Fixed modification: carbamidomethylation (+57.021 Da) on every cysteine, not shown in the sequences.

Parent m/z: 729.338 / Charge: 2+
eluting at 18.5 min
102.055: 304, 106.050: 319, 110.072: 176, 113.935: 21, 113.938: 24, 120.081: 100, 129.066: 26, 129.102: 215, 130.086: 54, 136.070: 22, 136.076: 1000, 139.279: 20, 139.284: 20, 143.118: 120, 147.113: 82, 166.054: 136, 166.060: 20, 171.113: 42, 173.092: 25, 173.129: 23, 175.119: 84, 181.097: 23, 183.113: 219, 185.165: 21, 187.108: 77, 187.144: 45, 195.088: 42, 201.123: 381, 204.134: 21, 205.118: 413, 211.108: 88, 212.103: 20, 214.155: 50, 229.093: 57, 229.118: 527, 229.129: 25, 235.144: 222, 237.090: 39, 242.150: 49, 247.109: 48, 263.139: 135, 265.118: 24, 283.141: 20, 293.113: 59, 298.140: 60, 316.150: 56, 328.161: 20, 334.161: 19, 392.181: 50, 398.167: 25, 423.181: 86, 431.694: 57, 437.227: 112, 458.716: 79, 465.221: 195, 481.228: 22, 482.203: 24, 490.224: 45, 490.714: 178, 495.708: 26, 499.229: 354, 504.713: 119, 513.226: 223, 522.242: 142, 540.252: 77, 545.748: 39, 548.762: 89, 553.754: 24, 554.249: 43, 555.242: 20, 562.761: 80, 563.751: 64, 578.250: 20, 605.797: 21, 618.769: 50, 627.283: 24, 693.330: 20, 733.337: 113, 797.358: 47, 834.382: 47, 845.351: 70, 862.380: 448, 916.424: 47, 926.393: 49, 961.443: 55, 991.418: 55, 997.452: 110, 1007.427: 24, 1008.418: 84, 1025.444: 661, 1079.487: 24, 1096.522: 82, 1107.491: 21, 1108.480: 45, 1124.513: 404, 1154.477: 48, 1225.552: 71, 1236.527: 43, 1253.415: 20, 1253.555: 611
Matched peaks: 106.050 -> y(1); 205.118 -> y(2); 334.161 -> y(3); 229.093 -> b(3); 328.161 -> b(4); 465.221 -> b(5); 522.242 -> b(6); 733.337 -> b(8); 862.380 -> b(9); 431.694 -> b(9)(2+); 1025.444 -> b(10); 513.226 -> b(10)(2+); 1124.513 -> b(11); 562.761 -> b(11)(2+); 1253.555 -> b(12); 627.283 -> b(12)(2+); 187.108 -> y(2)-18; 316.150 -> y(3)-18; 845.351 -> b(9)-17; 423.181 -> b(9)-17(2+); 1007.427 -> b(10)-18; 1008.418 -> b(10)-17; 504.713 -> b(10)-17(2+); 1107.491 -> b(11)-17; 553.754 -> b(11)-18(2+); 554.249 -> b(11)-17(2+); 1236.527 -> b(12)-17; 618.769 -> b(12)-17(2+); 437.227 -> a(5); 834.382 -> a(9); 997.452 -> a(10); 1096.522 -> a(11); 1225.552 -> a(12); 195.088 -> internal HG; 201.123 -> internal VE-28; 211.108 -> internal VE-18; 212.103 -> internal PN; 229.118 -> internal VE; 235.144 -> internal YV-28; 263.139 -> internal YV; 265.118 -> internal EY-28; 293.113 -> internal EY; 392.181 -> internal EYV; 398.167 -> internal GPNE; 102.055 -> immonium E; 110.072 -> immonium H; 136.076 -> immonium Y
Proposed peptide: GGNVHGPNEYVEVS
Assignment confidence: 0.99
Alternatives: none
Molecular formula: C62H92N18O23
Monoisotopic mass: 1456.6583 Da
Explained intensity: 72%
Cleavages seen: 10 of 13
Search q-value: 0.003
Precursor neutral mass: 1456.661 Da
Termini: one end was not made by the enzyme
Residues whose order the peaks leave open: G1-N3, P7-N8

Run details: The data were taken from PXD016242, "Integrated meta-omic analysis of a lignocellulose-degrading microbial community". Sample details: organism: SEM1b microbial consortium (Ruminiclostridium thermocellum, Coprothermobacter proteolyticus, Methanothermobacter thermautotrophicus and others); material: cells from culture; medium: spruce cellulose medium; time: 38 h. For digestion, trypsin was used. Run on Q Exactive, fragmented with HCD.